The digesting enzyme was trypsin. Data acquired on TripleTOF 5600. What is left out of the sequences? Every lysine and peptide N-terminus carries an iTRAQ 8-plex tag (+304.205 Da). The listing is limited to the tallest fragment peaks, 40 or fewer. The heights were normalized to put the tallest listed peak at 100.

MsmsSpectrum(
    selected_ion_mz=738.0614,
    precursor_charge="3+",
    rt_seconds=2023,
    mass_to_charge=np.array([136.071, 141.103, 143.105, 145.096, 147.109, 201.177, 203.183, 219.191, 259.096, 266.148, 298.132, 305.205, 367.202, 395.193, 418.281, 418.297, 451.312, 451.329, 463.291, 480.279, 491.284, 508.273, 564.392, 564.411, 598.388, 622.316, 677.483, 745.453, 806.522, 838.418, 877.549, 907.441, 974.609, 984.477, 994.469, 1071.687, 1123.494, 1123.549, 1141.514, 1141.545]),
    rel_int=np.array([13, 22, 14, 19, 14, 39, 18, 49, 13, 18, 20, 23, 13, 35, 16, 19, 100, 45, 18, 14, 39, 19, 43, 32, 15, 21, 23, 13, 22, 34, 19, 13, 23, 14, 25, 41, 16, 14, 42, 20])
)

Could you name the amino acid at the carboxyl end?
Lysine, symbol K.

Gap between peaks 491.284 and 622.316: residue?
A difference of 131.032 is observed; it matches methionine (M), residue mass 131.040.

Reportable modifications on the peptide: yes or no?
No modification to report.

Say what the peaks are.
451.312  y1
564.411  y2
677.483  y3
806.522  y4
877.549  y5
974.609  y6
1071.687  y7
491.284  b1
622.316  b2
838.418  b4
1141.514  b7
907.441  b5-H2O
994.469  b6-H2O
1123.494  b7-H2O
463.291  a1
266.148  internal-PPA
395.193  internal-EPPA
508.273  internal-PPAEL

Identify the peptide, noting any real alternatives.
WMTDSSEPPAELLK [0.99]

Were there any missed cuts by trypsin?
Count: 0.